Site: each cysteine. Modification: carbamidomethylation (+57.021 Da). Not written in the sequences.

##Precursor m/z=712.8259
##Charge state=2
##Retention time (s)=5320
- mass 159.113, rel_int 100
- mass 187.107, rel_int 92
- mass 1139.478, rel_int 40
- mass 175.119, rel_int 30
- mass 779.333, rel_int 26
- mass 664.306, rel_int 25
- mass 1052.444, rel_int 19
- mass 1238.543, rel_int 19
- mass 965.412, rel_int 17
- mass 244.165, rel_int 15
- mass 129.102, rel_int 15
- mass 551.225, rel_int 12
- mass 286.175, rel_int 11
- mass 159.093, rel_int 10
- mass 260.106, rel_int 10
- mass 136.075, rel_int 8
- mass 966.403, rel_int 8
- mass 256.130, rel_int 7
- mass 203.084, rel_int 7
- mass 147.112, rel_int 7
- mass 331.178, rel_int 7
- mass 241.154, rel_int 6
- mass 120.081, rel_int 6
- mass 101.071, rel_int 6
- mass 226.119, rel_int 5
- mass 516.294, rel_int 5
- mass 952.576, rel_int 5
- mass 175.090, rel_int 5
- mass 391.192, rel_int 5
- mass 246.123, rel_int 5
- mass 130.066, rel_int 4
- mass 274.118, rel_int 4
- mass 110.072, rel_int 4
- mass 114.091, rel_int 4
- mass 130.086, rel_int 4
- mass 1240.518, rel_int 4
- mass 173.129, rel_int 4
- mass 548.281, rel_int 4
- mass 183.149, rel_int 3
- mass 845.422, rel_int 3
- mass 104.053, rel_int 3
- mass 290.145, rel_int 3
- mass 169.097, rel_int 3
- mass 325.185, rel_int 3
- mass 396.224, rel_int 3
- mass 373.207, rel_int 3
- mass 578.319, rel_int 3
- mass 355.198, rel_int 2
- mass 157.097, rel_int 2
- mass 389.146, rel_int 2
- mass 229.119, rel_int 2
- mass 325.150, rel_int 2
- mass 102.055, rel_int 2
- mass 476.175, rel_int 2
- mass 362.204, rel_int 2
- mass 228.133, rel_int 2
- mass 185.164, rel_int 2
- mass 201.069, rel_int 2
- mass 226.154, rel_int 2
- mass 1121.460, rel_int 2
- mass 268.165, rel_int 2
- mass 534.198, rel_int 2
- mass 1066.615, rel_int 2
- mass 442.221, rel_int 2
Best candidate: SVVSSWDLCTDR
Probability: 99%
Lower-ranked matches: none
Modifications: only the fixed ones; Molecular formula: C59H93N17O22S; Theoretical neutral mass: 1423.6402 Da; Explained intensity: 70%; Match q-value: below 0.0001; Source protein: Carboxypeptidase (LOC100792057, A0A0R0FVK4); Organism: Glycine max; Order not shown by the fragments: S1-V2
Fragment assignments: y1 at 175.119 | y2 at 290.145 | y3 at 391.192 | y4 at 551.225 | y5 at 664.306 | y6 at 779.333 | y7 at 965.412 | y8 at 1052.444 | y9 at 1139.478 | y10 at 1238.543 | b2 at 187.107 | b3 at 286.175 | b4 at 373.207 | y4-NH3 at 534.198 | y9-H2O at 1121.460 | b2-H2O at 169.097 | b3-H2O at 268.165 | b4-H2O at 355.198 | a2 at 159.113 | internal DL at 229.119 | internal SW-CO at 246.123 | internal SW at 274.118 | internal SWD at 389.146 | internal SSWD at 476.175 | Imm-W at 159.093

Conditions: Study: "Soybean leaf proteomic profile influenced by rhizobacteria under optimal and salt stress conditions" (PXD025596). The biological material was derived from Glycine max. Recorded for this sample: material: leaf; setting: growth chamber, vermiculite; time: 28 days after planting. Proteins were proteolysed with trypsin. The instrument was Q Exactive HF.